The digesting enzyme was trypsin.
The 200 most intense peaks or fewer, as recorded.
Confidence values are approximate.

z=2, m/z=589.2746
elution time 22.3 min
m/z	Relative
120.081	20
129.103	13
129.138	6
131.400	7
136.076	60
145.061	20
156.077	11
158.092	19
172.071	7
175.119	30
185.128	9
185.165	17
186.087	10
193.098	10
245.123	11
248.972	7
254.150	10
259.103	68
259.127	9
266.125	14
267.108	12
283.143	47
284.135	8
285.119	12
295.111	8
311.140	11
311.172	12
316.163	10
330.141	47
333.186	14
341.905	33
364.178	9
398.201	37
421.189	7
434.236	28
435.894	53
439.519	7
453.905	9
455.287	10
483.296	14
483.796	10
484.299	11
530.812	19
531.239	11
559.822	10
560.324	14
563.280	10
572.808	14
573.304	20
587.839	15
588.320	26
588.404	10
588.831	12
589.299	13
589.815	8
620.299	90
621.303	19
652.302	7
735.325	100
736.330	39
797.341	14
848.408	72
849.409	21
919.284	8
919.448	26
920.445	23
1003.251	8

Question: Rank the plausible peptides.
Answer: SGNALDGETASR
Assignment confidence: 99%

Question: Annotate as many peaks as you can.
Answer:
b2 145.061
y1-NH3 158.092
internal GN 172.071
y1 175.119
internal AL 185.128
internal NA 186.087
y2-NH3 245.123
b3 259.103
y3-NH3 316.163
b4 330.141
y3 333.186
y4 434.236
y5 563.280
y6 620.299
y6 isotope 621.303
y7 735.325
y7 isotope 736.330
y8 848.408
y8 isotope 849.409
y9 919.448
y9 isotope 920.445

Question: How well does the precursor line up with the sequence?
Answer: By calculation the m/z is 589.2758, which means an error of -2.1 ppm.

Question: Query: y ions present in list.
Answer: y1, y3, y4, y5, y6, y7, y8 and y9.

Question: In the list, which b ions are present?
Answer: b2, b3 and b4.